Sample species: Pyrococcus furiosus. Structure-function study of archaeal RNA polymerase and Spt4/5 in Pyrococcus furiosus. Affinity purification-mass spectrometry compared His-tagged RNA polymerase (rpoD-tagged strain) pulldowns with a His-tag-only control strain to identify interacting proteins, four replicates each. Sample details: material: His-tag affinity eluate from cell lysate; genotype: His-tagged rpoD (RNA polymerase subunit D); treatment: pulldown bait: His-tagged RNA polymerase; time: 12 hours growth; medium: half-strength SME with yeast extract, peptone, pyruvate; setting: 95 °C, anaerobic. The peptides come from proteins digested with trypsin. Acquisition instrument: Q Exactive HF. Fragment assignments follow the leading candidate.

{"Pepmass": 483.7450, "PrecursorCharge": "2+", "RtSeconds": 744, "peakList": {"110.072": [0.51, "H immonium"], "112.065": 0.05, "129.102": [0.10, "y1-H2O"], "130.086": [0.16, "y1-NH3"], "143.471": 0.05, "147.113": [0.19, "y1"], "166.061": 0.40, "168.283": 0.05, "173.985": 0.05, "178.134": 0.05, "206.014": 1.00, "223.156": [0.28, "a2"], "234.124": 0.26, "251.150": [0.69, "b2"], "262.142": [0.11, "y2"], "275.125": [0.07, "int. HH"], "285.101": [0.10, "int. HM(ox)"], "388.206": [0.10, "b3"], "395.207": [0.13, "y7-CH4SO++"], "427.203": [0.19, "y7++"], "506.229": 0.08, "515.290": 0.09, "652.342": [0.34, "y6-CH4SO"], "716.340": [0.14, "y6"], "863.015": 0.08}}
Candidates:
1. LHHM(ox)VADK (prob. 0.99)
PTMs: oxidation on M4
Elemental formula: C41H67N13O12S
Calculated monoisotopic mass: 965.4753 Da
Mass error: +0.2 ppm
Cleavages seen: 5 of 7
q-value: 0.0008
Protein match: DNA-directed RNA polymerase subunit beta (PF1564, Q8U0M3)
Location: 991-998